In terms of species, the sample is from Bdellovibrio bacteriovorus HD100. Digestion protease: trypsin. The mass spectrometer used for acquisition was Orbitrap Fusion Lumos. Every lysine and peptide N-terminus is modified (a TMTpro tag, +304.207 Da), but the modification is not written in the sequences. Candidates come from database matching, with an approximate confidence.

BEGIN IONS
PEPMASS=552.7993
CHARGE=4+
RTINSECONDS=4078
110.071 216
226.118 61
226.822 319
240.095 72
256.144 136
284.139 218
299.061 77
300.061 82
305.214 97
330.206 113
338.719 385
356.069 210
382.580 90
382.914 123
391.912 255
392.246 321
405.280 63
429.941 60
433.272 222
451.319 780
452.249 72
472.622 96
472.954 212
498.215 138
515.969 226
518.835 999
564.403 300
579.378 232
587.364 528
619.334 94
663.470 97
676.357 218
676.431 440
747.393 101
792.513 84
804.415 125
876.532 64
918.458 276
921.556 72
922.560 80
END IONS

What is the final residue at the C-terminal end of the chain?
That is lysine (K).

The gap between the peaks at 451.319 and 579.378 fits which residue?
The spacing comes out at 128.059. That corresponds to glutamine (Q), residue mass 128.059.

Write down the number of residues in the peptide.
Length: 15 residues.

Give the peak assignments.
451.319 [y1]; 676.431 [y3]; 338.719 [y3^2]; 918.458 [b7]; 579.378 [y2]; 433.272 [b1]; 676.357 [b4]; 804.415 [b6]; 330.206 [y3-NH3^2]; 747.393 [b5]; 305.214 [cleaved tag]; 619.334 [b3]; 405.280 [a1]

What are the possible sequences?
QADGAGNPWMTVPQK [99%]